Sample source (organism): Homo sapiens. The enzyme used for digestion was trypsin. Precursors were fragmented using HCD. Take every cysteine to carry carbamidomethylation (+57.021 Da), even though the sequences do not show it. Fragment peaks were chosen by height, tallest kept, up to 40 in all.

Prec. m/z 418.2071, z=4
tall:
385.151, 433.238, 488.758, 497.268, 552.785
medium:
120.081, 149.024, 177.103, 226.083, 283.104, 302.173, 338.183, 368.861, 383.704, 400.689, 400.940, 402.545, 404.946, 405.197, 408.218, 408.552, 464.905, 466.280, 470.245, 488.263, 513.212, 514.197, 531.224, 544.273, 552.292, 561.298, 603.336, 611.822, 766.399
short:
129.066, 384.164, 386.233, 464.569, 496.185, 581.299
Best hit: ENGFTQQVYHKYR, probability 99%
PTMs: none | Calculated mass: 1668.8009 Da | Mass error: -0.9 ppm | Intensity explained: 59% | Source protein: La-related protein 1B (LARP1B, Q659C4) | Protein positions: 704-716 | Precursor neutral mass: 1668.799 Da | Residues the ladder does not order: E1-F4, Y12-R13
Ions assigned:
  338.183 y(2) +YR
  466.280 y(3) +K
  603.336 y(4) +H
  302.173 y(4)++
  766.399 y(5) +Y
  383.704 y(5)++
  433.238 y(6)++ +V
  497.268 y(7)++ +Q
  561.298 y(8)++ +Q
  611.822 y(9)++ +T
  408.218 y(9)+++
  488.758 y(7)-NH3++
  552.785 y(8)-NH3++
  226.083 b(2)-H2O
  283.104 b(3)-H2O
  531.224 b(5)-H2O
  120.081 imm(F)
  408.552 y(9)+++ isotope